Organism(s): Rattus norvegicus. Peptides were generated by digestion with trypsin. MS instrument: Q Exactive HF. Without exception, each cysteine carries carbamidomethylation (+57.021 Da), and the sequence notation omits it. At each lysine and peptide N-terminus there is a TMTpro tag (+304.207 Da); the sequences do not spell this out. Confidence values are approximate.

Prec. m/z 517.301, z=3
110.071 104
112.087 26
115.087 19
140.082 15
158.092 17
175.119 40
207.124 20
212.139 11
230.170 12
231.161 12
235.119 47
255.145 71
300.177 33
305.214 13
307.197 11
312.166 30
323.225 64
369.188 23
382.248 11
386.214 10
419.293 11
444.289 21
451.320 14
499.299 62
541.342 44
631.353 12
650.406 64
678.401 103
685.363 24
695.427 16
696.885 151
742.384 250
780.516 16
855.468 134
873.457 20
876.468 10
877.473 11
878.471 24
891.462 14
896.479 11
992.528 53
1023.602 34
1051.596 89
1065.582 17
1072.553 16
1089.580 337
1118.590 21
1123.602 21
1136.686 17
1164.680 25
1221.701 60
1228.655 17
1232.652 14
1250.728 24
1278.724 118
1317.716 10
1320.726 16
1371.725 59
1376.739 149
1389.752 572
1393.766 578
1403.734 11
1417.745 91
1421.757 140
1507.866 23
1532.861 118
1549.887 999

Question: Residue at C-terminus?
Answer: That is arginine (R).

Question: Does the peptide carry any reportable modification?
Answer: No.

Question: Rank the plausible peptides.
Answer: RPHIGGELGGPR (confidence 85%); RPHLGGELGGPR (confidence 15%)

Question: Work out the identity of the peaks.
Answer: {"1549.887": "parent", "1089.580": "y11", "742.384": "y8", "855.468": "y9", "1278.724": "b10", "110.071": "imm. H", "678.401": "b3-NH3", "1051.596": "b7", "255.145": "y2-NH3", "499.299": "y5", "1221.701": "b9", "992.528": "y10", "541.342": "b2-NH3", "175.119": "y1", "1023.602": "a7", "312.166": "y3-NH3", "112.087": "imm. R-NH3", "1164.680": "b8", "685.363": "y7", "1250.728": "a10", "369.188": "y4-NH3", "158.092": "y1-NH3", "1136.686": "a8", "695.427": "b3", "1072.553": "y11-NH3", "305.214": "cleaved tag", "231.161": "b1 2+", "631.353": "b10-NH3 2+", "386.214": "y4"}

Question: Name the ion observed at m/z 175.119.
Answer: The ion y1 gives the peak at m/z 175.119; it corresponds to the last residue (R), charge 1+.